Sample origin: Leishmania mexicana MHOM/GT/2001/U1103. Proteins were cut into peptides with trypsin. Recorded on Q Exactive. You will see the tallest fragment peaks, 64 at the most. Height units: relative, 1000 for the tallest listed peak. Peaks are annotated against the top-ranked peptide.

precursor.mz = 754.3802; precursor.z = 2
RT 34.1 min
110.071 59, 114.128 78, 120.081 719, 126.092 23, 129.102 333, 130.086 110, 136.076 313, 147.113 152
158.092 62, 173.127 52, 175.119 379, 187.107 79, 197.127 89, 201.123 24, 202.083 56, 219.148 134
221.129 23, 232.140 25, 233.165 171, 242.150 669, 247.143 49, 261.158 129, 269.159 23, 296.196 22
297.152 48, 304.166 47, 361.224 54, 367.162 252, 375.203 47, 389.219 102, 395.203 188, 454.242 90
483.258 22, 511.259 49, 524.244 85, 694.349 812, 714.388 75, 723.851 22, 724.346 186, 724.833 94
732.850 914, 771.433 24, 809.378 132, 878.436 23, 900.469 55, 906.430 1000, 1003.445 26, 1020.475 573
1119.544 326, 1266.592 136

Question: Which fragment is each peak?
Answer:
120.081  imm F
136.076  imm Y
158.092  y1-NH3
175.119  y1
219.148  internal FV-CO
232.140  y2
233.165  internal IF-CO
242.150  b3
247.143  internal FV
261.158  internal IF
361.224  a4
389.219  b4
395.203  y3
524.244  y4
694.349  y6
809.378  y7
906.430  y8
1003.445  y9-NH3
1020.475  y9
1119.544  y10

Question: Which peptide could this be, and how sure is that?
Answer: GAIFVNPDGIEYGR, confident

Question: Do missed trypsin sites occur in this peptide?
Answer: Missed sites: 0.